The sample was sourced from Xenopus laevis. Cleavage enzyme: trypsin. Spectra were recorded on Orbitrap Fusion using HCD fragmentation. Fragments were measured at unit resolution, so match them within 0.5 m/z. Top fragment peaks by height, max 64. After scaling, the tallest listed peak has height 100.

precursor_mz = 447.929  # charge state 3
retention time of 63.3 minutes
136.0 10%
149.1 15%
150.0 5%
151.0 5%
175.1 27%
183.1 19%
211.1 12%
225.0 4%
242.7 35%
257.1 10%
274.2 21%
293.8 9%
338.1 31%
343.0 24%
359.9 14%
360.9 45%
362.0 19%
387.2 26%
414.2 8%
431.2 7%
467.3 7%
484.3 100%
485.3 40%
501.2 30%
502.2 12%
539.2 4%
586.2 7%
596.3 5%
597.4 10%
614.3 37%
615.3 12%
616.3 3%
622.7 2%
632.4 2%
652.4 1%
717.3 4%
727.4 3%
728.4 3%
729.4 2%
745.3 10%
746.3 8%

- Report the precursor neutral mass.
  Mass (neutral) 1340.765 Da, computed as (m/z − 1.00728) × 3.

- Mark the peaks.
  y(1) +R = 175.1; y(2) +V = 274.2; y(3) +I = 387.2; y(4) +P = 484.3; y(4)++ = 242.7; y(5) +L = 597.4; b(3) +SIH = 338.1; b(4) +Y = 501.2; b(5) +L = 614.3; b(6) +M = 745.3; y(2)-NH3 = 257.1; y(4)-NH3 = 467.3; b(2)-H2O = 183.1; b(5)-H2O = 596.3; b(6)-H2O = 727.4; immonium Y = 136.0; y(4) 13C = 485.3; b(4) 13C = 502.2; b(5) 13C = 615.3

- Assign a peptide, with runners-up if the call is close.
  1. SIHYLMLPIVR 0.99

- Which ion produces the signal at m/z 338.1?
  mz=338.1; ion=b(3); description=the first 3 residues (SIH), charge 1+

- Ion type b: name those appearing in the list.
  b3, b4, b5 and b6.